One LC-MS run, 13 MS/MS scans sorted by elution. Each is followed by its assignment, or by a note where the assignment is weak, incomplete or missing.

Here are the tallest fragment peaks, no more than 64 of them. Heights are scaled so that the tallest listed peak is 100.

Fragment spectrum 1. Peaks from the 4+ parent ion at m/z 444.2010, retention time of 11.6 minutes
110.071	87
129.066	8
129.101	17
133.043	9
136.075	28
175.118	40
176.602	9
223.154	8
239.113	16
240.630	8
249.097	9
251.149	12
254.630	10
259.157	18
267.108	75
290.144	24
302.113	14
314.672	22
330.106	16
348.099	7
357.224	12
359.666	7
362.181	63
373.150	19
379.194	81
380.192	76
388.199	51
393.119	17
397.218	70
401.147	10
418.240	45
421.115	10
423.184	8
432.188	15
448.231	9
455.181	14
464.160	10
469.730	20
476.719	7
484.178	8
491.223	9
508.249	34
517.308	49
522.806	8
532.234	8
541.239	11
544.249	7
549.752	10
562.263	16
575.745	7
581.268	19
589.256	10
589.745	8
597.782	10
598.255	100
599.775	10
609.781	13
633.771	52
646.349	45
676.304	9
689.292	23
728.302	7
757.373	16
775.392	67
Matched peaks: 110.071 is immonium H; 133.043 is immonium C(cam); 136.075 is immonium Y; 175.118 is y1; 239.113 is a2; 249.097 is b2-H2O; 254.630 is b4++; 259.157 is y4++; 267.108 is b2; 290.144 is y2; 314.672 is y5-H2O++; 362.181 is b3-H2O; 379.194 is y6-H2O++; 380.192 is b3; 388.199 is y6++; 418.240 is y3; 421.115 is N(-nh3)C(cam)Y internal; 469.730 is y7++; 491.223 is b4-NH3; 508.249 is b4; 517.308 is y4; 541.239 is y8-NH3++; 549.752 is y8++; 562.263 is b5-NH3; 589.256 is y9-H2O++; 589.745 is y9-NH3++; 598.255 is y9++; 633.771 is y10++; 646.349 is y5; 676.304 is b6; 689.292 is y11-NH3++; 757.373 is y6-H2O; 775.392 is y6
Likeliest peptide: HELQAN(-nh3)C(cam)YEEVKDR
Match probability: 75%
Precursor neutral mass: 1772.775 Da

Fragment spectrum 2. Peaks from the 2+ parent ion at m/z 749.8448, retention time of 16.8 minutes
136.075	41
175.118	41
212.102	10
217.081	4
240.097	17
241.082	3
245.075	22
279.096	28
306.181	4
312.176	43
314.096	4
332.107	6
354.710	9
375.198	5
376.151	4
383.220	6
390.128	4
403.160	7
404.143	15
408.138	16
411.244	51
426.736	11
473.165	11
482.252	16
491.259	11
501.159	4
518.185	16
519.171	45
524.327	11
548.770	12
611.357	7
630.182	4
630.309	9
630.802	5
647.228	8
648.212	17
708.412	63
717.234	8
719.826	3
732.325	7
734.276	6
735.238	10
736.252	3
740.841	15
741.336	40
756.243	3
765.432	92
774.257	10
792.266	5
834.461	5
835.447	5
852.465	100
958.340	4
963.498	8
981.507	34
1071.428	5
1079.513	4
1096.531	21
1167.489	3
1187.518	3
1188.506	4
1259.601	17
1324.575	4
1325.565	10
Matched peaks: 136.075 is immonium Y; 175.118 is y1; 212.102 is a2; 217.081 is ES internal; 240.097 is b2; 245.075 is DE internal; 279.096 is YD internal; 312.176 is y2; 314.096 is DES-H2O internal; 332.107 is DES internal; 354.710 is y6++; 383.220 is y7++; 390.128 is E(-h2o)YD internal; 403.160 is b3; 408.138 is YDE internal; 411.244 is y3; 426.736 is y8++; 482.252 is y9-H2O++; 491.259 is y9++; 501.159 is b4-NH3; 518.185 is b4; 519.171 is E(-h2o)YDE internal; 524.327 is y4; 548.770 is y10++; 611.357 is y5; 647.228 is b5; 708.412 is y6; 717.234 is b6-NH3; 740.841 is parent-H2O++; 741.336 is parent-NH3++; 765.432 is y7; 774.257 is b7-NH3; 834.461 is y8-H2O; 852.465 is y8; 958.340 is b9-NH3; 963.498 is y9-H2O; 981.507 is y9; 1071.428 is b10-NH3; 1079.513 is y10-NH3; 1096.531 is y10; 1187.518 is b11; 1259.601 is y11; 1324.575 is b12
Likeliest peptide: QE(-h2o)YDESGPSIVHR
Match probability: 90%
Elemental formula: C64H95N19O23 | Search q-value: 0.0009 | Precursor neutral mass: 1497.675 Da

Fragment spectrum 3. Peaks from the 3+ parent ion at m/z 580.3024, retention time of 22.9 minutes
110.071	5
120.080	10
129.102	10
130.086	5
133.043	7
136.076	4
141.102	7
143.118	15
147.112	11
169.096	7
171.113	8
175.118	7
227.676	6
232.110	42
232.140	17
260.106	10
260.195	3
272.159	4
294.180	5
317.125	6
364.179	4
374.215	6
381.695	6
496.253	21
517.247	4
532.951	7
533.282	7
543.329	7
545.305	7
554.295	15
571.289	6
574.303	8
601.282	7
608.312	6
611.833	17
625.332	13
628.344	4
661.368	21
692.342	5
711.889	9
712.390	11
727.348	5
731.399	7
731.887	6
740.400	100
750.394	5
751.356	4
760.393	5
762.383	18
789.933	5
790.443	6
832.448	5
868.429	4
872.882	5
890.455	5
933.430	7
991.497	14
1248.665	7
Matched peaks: 110.071 is immonium H; 133.043 is a1; 175.118 is y1; 232.110 is a2; 232.140 is y2; 260.106 is b2; 272.159 is LAS internal; 317.125 is b3; 517.247 is b5; 574.303 is parent-H2O+++; 611.833 is y11++; 661.368 is y12++; 711.889 is y13++; 712.390 is y13++ 13C; 731.399 is y14-H2O++; 731.887 is y14-NH3++; 740.400 is y14++; 789.933 is y15++
Likeliest peptide: C(cam)VGTVLASRPHTLDGR
Match probability: 90%
Elemental formula: C72H123N25O23S | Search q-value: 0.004 | Species: Homo sapiens | Precursor neutral mass: 1737.885 Da | Termini: one end was not made by the enzyme

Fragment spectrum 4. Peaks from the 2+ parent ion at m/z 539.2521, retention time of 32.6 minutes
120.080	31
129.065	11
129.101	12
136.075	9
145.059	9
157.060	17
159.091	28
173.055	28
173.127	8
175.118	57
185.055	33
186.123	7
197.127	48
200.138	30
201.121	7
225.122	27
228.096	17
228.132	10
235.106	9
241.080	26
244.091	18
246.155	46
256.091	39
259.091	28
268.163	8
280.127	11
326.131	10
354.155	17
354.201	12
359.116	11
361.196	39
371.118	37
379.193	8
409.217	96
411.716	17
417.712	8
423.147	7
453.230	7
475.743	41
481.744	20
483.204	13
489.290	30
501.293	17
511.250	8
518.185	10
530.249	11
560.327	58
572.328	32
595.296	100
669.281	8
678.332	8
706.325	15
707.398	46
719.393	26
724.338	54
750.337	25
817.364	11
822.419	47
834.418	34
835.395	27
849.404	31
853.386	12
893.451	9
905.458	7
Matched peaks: 136.075 is immonium Y; 159.091 is immonium W; 175.118 is y1; 197.127 is a2; 225.122 is b2; 246.155 is y2; 354.155 is y5-NH3++; 409.217 is y3; 483.204 is b4; 530.249 is parent-H2O++; 595.296 is y4; 669.281 is b5; 706.325 is y5-H2O; 724.338 is y5; 853.386 is y6
Likeliest peptide: (pyro)-ELEEWYAR
Match probability: 75%
Precursor neutral mass: 1076.490 Da

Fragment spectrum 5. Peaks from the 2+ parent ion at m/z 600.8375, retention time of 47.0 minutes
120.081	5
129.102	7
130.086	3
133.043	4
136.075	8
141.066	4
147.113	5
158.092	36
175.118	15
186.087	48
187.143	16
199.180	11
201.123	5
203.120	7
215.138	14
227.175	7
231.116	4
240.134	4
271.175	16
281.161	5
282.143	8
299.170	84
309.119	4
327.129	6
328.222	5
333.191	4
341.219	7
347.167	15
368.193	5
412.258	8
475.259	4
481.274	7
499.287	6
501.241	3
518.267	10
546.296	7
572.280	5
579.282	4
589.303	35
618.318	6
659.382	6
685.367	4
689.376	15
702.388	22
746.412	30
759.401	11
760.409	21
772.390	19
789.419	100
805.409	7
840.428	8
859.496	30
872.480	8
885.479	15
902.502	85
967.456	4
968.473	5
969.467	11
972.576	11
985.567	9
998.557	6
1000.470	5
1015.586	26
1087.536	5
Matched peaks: 158.092 is a2; 175.118 is y1; 186.087 is b2; 199.180 is LL-CO internal; 201.123 is LS internal; 227.175 is LL internal; 271.175 is a3; 281.161 is b3-H2O; 282.143 is b3-NH3; 299.170 is b3; 347.167 is y3; 412.258 is b4; 481.274 is b5-H2O; 499.287 is b5; 501.241 is y4-NH3; 518.267 is y4; 572.280 is y5-NH3; 589.303 is y5; 685.367 is y6-NH3; 702.388 is y6; 772.390 is y7-NH3; 789.419 is y7; 885.479 is y8-NH3; 902.502 is y8; 998.557 is y9-NH3; 1015.586 is y9
Likeliest peptide: NALLSLAK(carb)GDR
Match probability: 90%
Elemental formula: C50H89N17O17 | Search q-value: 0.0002 | Species: Homo sapiens | Precursor neutral mass: 1199.660 Da

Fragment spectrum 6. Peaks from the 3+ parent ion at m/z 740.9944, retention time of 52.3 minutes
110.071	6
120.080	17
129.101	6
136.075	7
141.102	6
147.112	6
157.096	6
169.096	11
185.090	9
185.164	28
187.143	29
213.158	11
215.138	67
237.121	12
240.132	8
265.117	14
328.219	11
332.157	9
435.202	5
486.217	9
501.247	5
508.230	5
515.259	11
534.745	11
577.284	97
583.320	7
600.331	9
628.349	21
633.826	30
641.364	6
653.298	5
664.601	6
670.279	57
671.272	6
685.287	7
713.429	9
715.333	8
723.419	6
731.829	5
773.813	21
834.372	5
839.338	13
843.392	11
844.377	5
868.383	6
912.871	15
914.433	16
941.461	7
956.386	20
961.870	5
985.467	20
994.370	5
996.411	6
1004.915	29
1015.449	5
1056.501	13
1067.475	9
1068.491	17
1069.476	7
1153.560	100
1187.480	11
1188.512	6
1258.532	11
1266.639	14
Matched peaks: 110.071 is immonium H; 120.080 is immonium F; 129.101 is y1-H2O; 147.112 is y1; 185.164 is a2; 213.158 is b2; 332.157 is PSF internal; 508.230 is y10++; 653.298 is y7; 670.279 is y19+++; 685.287 is y14-NH3++; 773.813 is y15++; 839.338 is y16++; 844.377 is b15-H2O++; 868.383 is y9; 912.871 is y17++; 956.386 is y18++; 996.411 is y19-NH3++; 1004.915 is y19++; 1015.449 is y10; 1188.512 is b11-H2O; 1258.532 is y13
Likeliest peptide: VIPSFMC(cam)QAGDFTNHN(-nh3)GTGGK
Match probability: 60%
Also possible: VIPSFMC(cam)QAGDFTN(-nh3)HNGTGGK, probability 10%
Precursor neutral mass: 2219.961 Da

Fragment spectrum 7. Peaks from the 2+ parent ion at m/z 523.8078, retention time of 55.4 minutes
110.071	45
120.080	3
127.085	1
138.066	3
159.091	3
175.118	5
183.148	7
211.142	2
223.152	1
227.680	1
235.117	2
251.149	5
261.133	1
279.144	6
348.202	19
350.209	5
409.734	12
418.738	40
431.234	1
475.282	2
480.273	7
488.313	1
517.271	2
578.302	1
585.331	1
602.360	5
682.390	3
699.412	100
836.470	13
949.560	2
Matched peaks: 110.071 is immonium H; 175.118 is y1; 183.148 is a2; 211.142 is b2; 223.152 is LH-CO internal; 235.117 is HP internal; 251.149 is LH internal; 348.202 is b3; 350.209 is y6++; 409.734 is y7-H2O++; 418.738 is y7++; 475.282 is y8++; 488.313 is y4; 585.331 is y5-NH3; 602.360 is y5; 682.390 is y6-NH3; 699.412 is y6; 836.470 is y7; 949.560 is y8
Likeliest peptide: PLHPNTVLR
Match probability: 99%
Elemental formula: C47H79N15O12 | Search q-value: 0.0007 | Species: Homo sapiens | Precursor neutral mass: 1045.601 Da | Termini: one end was not made by the enzyme

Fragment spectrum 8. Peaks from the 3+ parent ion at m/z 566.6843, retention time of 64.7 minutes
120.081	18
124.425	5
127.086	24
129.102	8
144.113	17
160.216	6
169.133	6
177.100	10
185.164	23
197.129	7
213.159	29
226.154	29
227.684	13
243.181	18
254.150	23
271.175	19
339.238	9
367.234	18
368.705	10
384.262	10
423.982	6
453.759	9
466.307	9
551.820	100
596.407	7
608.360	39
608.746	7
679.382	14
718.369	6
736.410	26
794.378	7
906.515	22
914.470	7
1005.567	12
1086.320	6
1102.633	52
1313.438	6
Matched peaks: 127.086 is b2-H2O++; 129.102 is y1-H2O; 144.113 is a1; 169.133 is PV-CO internal; 185.164 is VI-CO internal; 197.129 is PV internal; 213.159 is VI internal; 243.181 is a2; 254.150 is b2-NH3; 271.175 is b2; 367.234 is b3-NH3; 368.705 is y7++; 384.262 is b3; 453.759 is y9++; 466.307 is b4-NH3; 551.820 is y11++; 596.407 is b5; 608.360 is y12++; 679.382 is y6; 736.410 is y7; 906.515 is y9; 1005.567 is y10; 1102.633 is y11
Likeliest peptide: K(carb)VIVIPVGIGPHANLK
Match probability: 85%
Also possible: (carb)-KVIVIPVGIGPHANLK, probability 5%
Elemental formula: C79H136N22O19 | Species: Homo sapiens | Precursor neutral mass: 1697.031 Da

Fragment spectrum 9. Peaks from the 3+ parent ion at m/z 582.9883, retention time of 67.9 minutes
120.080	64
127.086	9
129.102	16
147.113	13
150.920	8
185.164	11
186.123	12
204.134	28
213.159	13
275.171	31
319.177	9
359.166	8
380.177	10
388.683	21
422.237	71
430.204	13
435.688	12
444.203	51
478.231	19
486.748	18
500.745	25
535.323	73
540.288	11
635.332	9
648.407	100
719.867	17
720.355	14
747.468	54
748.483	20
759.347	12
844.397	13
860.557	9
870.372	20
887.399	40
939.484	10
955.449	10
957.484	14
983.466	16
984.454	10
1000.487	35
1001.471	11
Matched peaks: 120.080 is immonium F; 129.102 is y1-H2O; 147.113 is y1; 185.164 is LV-CO internal; 186.123 is y2-H2O; 204.134 is y2; 213.159 is LV internal; 275.171 is y3; 319.177 is b2; 380.177 is b6++; 422.237 is y4; 435.688 is b7-NH3++; 444.203 is b7++; 500.745 is b8++; 535.323 is y5; 648.407 is y6; 747.468 is y7; 759.347 is b6; 860.557 is y8; 870.372 is b7-NH3; 887.399 is b7; 983.466 is b8-NH3; 1000.487 is b8
Likeliest peptide: FK(carb)SHTDQLVLIFAGK
Match probability: 85%
Also possible: (carb)-FKSHTDQLVLIFAGK, probability 5%
Elemental formula: C81H127N21O22 | Species: Homo sapiens | Precursor neutral mass: 1745.943 Da

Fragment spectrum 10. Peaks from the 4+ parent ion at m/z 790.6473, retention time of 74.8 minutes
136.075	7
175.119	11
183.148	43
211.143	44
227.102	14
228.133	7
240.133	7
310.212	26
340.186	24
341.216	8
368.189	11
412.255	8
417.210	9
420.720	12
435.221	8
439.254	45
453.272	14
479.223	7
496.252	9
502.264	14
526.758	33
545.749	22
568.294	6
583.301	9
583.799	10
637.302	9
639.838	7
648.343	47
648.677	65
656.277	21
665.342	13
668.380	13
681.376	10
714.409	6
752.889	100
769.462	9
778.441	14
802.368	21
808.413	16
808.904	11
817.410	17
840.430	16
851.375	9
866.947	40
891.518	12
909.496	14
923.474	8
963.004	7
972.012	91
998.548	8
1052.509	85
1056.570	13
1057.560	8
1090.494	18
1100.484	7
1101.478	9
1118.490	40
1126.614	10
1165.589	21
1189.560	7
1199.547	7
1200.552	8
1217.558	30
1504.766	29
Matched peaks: 136.075 is immonium Y; 175.119 is y1; 183.148 is PI-CO internal; 211.143 is PI internal; 227.102 is EP internal; 310.212 is IVP internal; 340.186 is PEI internal; 417.210 is b4-H2O; 420.720 is y7++; 435.221 is b4; 439.254 is PIVE internal; 453.272 is PEIL internal; 502.264 is y13+++; 526.758 is y9++; 583.301 is y10++; 583.799 is y10++ 13C; 639.838 is y11++; 648.343 is y17+++; 648.677 is y17+++ 13C; 668.380 is y5; 681.376 is y18+++; 752.889 is y13++; 808.413 is y14-H2O++; 808.904 is y14-NH3++; 817.410 is y14++; 840.430 is y7; 851.375 is b7; 866.947 is y15++; 923.474 is y16++; 963.004 is y17-H2O++; 972.012 is y17++; 1052.509 is y9; 1090.494 is a10; 1100.484 is b10-H2O; 1101.478 is b10-NH3; 1118.490 is b10; 1165.589 is y10; 1189.560 is a11; 1199.547 is b11-H2O; 1200.552 is b11-NH3; 1217.558 is b11; 1504.766 is y13
Likeliest peptide: YASIC(cam)QQN(-nh3)GIVPIVEPEILPDGDHDLKR
Match probability: 45%
Also possible: YASIC(cam)Q(-nh3)QNGIVPIVEPEILPDGDHDLKR, probability 15%; YASIC(cam)QQ(-nh3)NGIVPIVEPEILPDGDHDLKR, probability 15%
Precursor neutral mass: 3158.560 Da

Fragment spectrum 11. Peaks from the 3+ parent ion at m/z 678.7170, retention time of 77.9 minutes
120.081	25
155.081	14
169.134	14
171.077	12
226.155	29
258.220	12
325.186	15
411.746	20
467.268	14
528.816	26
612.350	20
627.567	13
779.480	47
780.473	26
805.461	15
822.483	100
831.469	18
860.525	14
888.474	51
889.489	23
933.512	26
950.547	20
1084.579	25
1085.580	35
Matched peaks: 120.081 is immonium F; 155.081 is GP internal; 325.186 is PVQ internal; 411.746 is y6++; 467.268 is y7-NH3++; 612.350 is y4; 805.461 is y6-NH3; 822.483 is y6; 831.469 is b7; 888.474 is b8; 933.512 is y7-NH3; 950.547 is y7
Likeliest peptide: IAKEEIFGPVQPLFK(carb)FK
Match probability: 35%
Precursor neutral mass: 2033.129 Da

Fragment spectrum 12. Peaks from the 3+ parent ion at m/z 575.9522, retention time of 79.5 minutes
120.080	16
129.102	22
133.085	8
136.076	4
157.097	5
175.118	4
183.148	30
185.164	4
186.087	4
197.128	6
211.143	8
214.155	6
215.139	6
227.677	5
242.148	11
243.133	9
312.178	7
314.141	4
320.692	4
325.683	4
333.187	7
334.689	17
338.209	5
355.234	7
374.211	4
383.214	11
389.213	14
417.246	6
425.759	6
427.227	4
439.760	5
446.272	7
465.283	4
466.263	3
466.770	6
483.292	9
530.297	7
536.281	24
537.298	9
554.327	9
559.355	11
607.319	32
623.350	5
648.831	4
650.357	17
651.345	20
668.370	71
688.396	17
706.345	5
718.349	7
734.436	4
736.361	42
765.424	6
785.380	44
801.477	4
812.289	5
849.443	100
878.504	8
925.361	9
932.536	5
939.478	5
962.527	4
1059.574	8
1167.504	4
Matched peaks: 129.102 is a2; 157.097 is b2; 175.118 is y1; 333.187 is y3; 446.272 is y4; 559.355 is y5; 648.831 is y11++; 688.396 is y6; 706.345 is y12++; 785.380 is y14++; 801.477 is y7; 812.289 is b8; 925.361 is b9
Likeliest peptide: GVGTDEAC(cam)LIEILASR + a sodium ion in place of a proton (+21.982 Da) (site open)
Match probability: 90%
Species: Homo sapiens | Precursor neutral mass: 1724.835 Da

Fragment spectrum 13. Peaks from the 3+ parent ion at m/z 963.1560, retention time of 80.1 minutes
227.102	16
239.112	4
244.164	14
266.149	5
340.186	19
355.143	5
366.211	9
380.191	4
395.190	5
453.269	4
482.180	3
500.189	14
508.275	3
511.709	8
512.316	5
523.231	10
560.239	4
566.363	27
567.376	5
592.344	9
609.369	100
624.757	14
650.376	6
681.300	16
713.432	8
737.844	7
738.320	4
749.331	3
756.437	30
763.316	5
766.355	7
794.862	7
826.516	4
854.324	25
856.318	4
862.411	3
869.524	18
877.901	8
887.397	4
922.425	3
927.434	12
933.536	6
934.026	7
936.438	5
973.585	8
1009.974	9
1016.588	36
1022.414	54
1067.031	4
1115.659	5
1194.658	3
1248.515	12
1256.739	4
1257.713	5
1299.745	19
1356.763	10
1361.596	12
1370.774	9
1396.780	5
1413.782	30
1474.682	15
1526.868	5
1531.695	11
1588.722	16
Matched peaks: 227.102 is PE internal; 239.112 is b2; 244.164 is y2; 266.149 is PAP internal; 340.186 is PEL internal; 355.143 is C(cam)PP internal; 366.211 is PPK(carb) internal; 395.190 is PAPE internal; 453.269 is PELL internal; 482.180 is b4-H2O; 500.189 is b4; 508.275 is PAPEL internal; 511.709 is b9++; 512.316 is y4; 523.231 is PPC(cam)PA internal; 560.239 is b10++; 592.344 is y5-NH3; 609.369 is y5; 624.757 is b11++; 650.376 is y11++; 681.300 is b12++; 737.844 is b13++; 756.437 is y6; 766.355 is b14++; 794.862 is b15++; 854.324 is b7; 869.524 is y7; 877.901 is b17-H2O++; 927.434 is b18-H2O++; 933.536 is y17++; 936.438 is b18++; 1009.974 is b19++; 1016.588 is y8; 1022.414 is b9; 1115.659 is y9; 1248.515 is b11; 1299.745 is y11; 1356.763 is y12; 1361.596 is b12; 1413.782 is y13; 1474.682 is b13; 1526.868 is y14; 1531.695 is b14; 1588.722 is b15
Likeliest peptide: THTC(cam)PPC(cam)PAPELLGGPSVFLFPPK(carb)PK
Match probability: 90%
Elemental formula: C133H203N33O35S2 | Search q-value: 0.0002 | Precursor neutral mass: 2886.446 Da

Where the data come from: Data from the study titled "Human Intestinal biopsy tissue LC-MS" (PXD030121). Sample: Homo sapiens. Sample conditions: material: colon biopsy tissue; clinical group: severe ulcerative colitis; treatment: none (no infliximab history). Proteins were digested with trypsin. For these measurements the instrument was Orbitrap Exploris 480 and fragmentation was done by HCD.